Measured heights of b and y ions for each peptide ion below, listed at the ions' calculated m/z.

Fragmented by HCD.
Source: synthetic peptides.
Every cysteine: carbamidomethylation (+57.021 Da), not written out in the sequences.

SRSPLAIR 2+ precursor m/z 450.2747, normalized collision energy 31
725.430;40 [b7], 656.409;96 [y6]
612.346;93 [b6], 569.377;73 [y5]
541.309;21 [b5], 472.324;12 [y4]
406.759;6 [y7(2+)], 359.240;14 [y3]
331.172;14 [b3], 328.708;7 [y6(2+)]
306.677;7 [b6(2+)], 288.203;6 [y2]
285.192;18 [y5(2+)], 244.140;23 [b2]
175.119;100 [y1]

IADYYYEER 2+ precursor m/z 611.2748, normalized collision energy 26
1108.458;50 [y8], 1037.421;100 [y7]
922.394;32 [y6], 759.331;48 [y5]
626.282;2 [b5], 596.267;35 [y4]
463.219;5 [b4], 461.701;2 [y6(2+)]
433.204;8 [y3], 304.162;7 [y2]
300.155;34 [b3], 185.128;41 [b2]
175.119;4 [y1]

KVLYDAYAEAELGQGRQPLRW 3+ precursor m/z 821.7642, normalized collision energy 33
1168.095;31 [y20(2+)], 1118.561;100 [y19(2+)]
1062.019;69 [y18(2+)], 1053.525;6 [b9]
980.487;52 [y17(2+)], 922.974;67 [y16(2+)]
887.455;35 [y15(2+)], 805.924;20 [y14(2+)]
770.405;9 [y13(2+)], 705.884;22 [y12(2+)]
699.394;6 [y5], 690.382;4 [b6]
670.365;4 [y11(2+)], 619.345;6 [b5]
605.844;19 [y10(2+)], 571.335;11 [y4]
549.302;4 [y9(2+)], 504.318;6 [b4]
361.198;4 [y2], 341.255;19 [b3]
228.171;22 [b2]

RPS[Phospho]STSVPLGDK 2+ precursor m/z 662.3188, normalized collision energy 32
1177.525;6 [b11], 1070.477;4 [y10]
1062.498;3 [b10], 1005.477;5 [b9]
816.446;5 [y8], 795.340;14 [b7]
696.271;3 [b6], 628.366;5 [y6]
529.298;100 [y5], 432.245;9 [y4]
319.161;39 [y3], 262.140;14 [y2]
254.161;54 [b2], 147.113;25 [y1]

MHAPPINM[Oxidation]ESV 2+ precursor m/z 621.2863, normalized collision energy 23
1124.486;12 [b10], 1037.454;62 [b9]
973.466;14 [y9], 908.412;44 [b8]
902.429;27 [y8], 805.376;12 [y7]
761.376;55 [b7], 647.333;78 [b6]
595.239;37 [y5], 562.747;100 [b10(2+)]
534.249;7 [b5], 519.231;75 [b9(2+)]
481.196;14 [y4], 454.710;59 [b8(2+)]
381.192;9 [b7(2+)], 340.144;60 [b3]
269.107;31 [b2], 205.118;53 [y2]
118.086;15 [y1]

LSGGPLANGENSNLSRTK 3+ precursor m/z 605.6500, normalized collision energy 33
1403.724;5 [y13], 1290.640;27 [y12]
1219.603;48 [y11], 1105.560;33 [y10]
1048.538;11 [y9], 919.496;25 [y8]
851.429;100 [y17(2+)], 807.913;91 [y16(2+)]
805.453;16 [y7], 779.403;31 [y15(2+)]
750.892;67 [y14(2+)], 718.421;13 [y6]
702.365;20 [y13(2+)], 645.823;58 [y12(2+)]
610.305;30 [y11(2+)], 604.378;14 [y5]
553.283;10 [y10(2+)], 491.294;26 [y4]
460.251;5 [y8(2+)], 412.219;11 [b5]
404.262;7 [y3], 403.230;2 [y7(2+)]
315.166;6 [b4], 248.160;3 [y2]
201.123;41 [b2], 147.113;5 [y1]

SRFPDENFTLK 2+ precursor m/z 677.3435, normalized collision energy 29
1207.574;75 [b10], 1110.547;23 [y9]
1094.490;100 [b9], 993.442;53 [b8]
963.478;33 [y8], 846.374;76 [b7]
751.398;30 [y6], 732.331;31 [b6]
622.356;11 [y5], 604.291;16 [b10(2+)]
603.289;63 [b5], 555.777;5 [y9(2+)]
547.749;34 [b9(2+)], 508.313;10 [y4]
497.225;24 [b8(2+)], 482.243;5 [y8(2+)]
423.691;14 [b7(2+)], 391.209;14 [b3]
361.245;35 [y3], 260.197;70 [y2]
244.140;24 [b2], 147.113;83 [y1]

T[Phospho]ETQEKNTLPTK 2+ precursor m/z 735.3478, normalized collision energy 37
1288.674;1 [y11], 1159.632;4 [y10]
1058.584;7 [y9], 930.525;11 [y8]
801.483;10 [y7], 673.388;8 [y6]
580.320;6 [y10(2+)], 559.345;4 [y5]
529.796;1 [y9(2+)], 458.297;7 [y4]
399.157;3 [b6(2+)], 345.213;100 [y3]
248.160;22 [y2], 147.113;20 [y1]